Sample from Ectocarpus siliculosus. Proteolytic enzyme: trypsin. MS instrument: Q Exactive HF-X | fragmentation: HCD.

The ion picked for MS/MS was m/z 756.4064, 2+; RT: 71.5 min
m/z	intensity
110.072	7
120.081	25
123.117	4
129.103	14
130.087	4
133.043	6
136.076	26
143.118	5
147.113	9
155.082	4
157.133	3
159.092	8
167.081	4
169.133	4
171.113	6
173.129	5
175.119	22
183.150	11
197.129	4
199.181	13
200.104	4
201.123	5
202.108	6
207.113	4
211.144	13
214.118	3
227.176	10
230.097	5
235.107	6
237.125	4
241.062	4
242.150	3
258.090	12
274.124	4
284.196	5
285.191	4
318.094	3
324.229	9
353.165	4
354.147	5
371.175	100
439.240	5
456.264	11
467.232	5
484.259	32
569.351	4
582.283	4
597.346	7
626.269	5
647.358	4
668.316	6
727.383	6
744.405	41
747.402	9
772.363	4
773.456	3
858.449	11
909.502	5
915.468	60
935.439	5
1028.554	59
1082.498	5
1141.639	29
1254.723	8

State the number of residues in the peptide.
13 residues long.

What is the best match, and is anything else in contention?
C[Carbamidomethyl]PIIIGNPPFVER
Certainty: firm

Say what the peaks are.
* 120.081 = imm(F)
* 133.043 = a1
* 143.118 = internal IG-CO
* 171.113 = internal IG
* 175.119 = y1
* 183.150 = internal PI-CO
* 199.181 = internal II-CO
* 211.144 = internal PI
* 227.176 = internal II
* 230.097 = a2
* 258.090 = b2
* 284.196 = internal IIG
* 324.229 = internal PII
* 353.165 = b3-H2O
* 371.175 = b3
* 456.264 = a4
* 484.259 = b4
* 569.351 = a5
* 597.346 = b5
* 647.358 = y5
* 727.383 = y6-NH3
* 744.405 = y6
* 747.402 = parent-H2O++
* 858.449 = y7
* 915.468 = y8
* 1028.554 = y9
* 1141.639 = y10
* 1254.723 = y11